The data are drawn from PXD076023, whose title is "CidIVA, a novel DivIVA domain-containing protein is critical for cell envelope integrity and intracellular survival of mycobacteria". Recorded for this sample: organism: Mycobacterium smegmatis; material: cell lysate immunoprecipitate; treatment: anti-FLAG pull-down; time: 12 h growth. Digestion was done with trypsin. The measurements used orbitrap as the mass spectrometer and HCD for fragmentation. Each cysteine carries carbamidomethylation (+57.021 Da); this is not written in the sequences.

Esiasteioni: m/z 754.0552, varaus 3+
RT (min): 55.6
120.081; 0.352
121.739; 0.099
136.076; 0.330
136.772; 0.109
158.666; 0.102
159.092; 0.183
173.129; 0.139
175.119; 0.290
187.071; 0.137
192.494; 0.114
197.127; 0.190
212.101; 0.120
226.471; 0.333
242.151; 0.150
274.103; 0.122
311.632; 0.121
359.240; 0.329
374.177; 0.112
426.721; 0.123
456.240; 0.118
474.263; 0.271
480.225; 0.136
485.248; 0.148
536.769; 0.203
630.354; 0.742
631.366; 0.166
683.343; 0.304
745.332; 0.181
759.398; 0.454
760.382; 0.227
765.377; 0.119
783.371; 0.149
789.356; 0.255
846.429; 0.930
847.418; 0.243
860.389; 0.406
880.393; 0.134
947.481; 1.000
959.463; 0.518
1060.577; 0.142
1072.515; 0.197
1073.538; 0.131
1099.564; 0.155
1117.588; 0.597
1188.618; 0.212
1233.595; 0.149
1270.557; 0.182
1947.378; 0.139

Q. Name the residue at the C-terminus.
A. Arginine, i.e. R.

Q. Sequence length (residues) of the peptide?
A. The peptide is 23 residues long.

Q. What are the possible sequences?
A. ASGEMLEAAVIAGLTSEGVDALR (99%)

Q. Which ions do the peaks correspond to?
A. y1 = 175.119, internal-GE = 187.071, internal-AAV = 242.151, internal-SGE = 274.103, y3 = 359.240, internal-EML = 374.177, y4 = 474.263, y6 = 630.354, y7 = 759.398, b8 = 789.356, y8 = 846.429, b9 = 860.389, y9 = 947.481, b10 = 959.463, y10 = 1060.577, b11 = 1072.515, y11-18 = 1099.564, y11 = 1117.588, y12 = 1188.618

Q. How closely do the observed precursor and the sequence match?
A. The m/z should be 754.0545 in theory, so the error is +0.9 ppm.

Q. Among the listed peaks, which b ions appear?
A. b8, b9, b10 and b11.

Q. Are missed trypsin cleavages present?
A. Missed sites: 0.

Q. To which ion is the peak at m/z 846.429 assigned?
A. What appears at m/z 846.429 is y8, namely the last 8 residues (SEGVDALR), charge 1+.